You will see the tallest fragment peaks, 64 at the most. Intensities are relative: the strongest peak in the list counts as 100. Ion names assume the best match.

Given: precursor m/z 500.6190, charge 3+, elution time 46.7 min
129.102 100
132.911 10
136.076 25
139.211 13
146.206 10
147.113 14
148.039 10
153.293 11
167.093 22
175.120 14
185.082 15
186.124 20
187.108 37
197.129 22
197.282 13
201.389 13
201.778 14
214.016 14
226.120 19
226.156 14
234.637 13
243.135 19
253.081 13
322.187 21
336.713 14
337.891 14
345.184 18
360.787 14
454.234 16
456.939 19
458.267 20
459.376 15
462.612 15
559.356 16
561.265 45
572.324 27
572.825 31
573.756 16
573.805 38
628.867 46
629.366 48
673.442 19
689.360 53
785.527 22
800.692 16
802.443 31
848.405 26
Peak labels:
689.36 y5
629.37 y10(2+)+i
628.87 y10(2+)
561.27 y4
572.83 y9(2+)+i
802.44 y6
572.32 y9(2+)
458.27 y7(2+)
226.12 b2-18
345.18 y5(2+)
454.23 b4-18
175.12 y1
Match: DKIDILLKEQER (very high, 99%)
Modified residues: none | Chemical formula: C65H114N18O22 | Calculated monoisotopic mass: 1498.8355 Da | Matched intensity: 35% | Bond coverage: 7 of 11 | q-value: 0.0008 | Taxon: Plasmodium berghei | Observed mass: 1498.835 Da | Stretches of unproven order: D1-K2, D4-I5, E9-E11

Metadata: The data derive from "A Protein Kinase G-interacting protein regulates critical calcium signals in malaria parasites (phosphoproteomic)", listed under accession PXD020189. Sample organism: Plasmodium berghei ANKA. Sample conditions: strain: ANKA. The digestion used trypsin. The data come from Orbitrap Fusion Lumos.